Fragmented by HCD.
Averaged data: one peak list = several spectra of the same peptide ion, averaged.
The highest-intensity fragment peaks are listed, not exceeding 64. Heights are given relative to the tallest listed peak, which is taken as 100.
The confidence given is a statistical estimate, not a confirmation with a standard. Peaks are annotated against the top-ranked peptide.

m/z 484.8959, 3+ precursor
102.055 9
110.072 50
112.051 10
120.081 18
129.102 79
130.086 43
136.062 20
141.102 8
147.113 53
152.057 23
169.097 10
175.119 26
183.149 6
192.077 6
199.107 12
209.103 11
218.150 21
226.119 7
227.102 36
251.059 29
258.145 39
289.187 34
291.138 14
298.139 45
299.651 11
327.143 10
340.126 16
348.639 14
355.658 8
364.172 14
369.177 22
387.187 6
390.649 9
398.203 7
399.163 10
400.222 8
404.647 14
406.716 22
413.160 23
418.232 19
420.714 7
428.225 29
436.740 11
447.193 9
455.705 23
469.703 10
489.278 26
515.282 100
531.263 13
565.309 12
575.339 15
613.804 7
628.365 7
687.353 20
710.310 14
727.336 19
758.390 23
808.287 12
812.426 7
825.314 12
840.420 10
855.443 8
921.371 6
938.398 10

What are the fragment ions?
147.113 y1 +K
218.150 y2 +A
289.187 y3 +A
418.232 y4 +E
515.282 y5 +P
628.365 y6 +I
258.145 b2 +KE
348.639 b5^2 +RS[Phospho]D
825.314 b6 +E
413.160 b6^2
938.398 b7 +I
469.703 b7^2
129.102 y1-H2O
130.086 y1-NH3
400.222 y4-H2O
613.804 y11-H3PO4^2
299.651 b5-H3PO4^2
340.126 b5-NH3^2
727.336 b6-H3PO4
808.287 b6-NH3
364.172 b6-H3PO4^2
404.647 b6-NH3^2
840.420 b7-H3PO4
921.371 b7-NH3
420.714 b7-H3PO4^2
199.107 int PE-CO
227.102 int PE
298.139 int PEA
369.177 int PEAA
102.055 immonium E

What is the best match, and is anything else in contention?
KERS[Phospho]DEIPEAAK, probability 0.99

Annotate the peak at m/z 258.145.
m/z 258.145 corresponds to b2, i.e. the first 2 residues (KE), charge 1+.

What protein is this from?
Met repressor (metJ, P0A8U6), residues 79 to 90.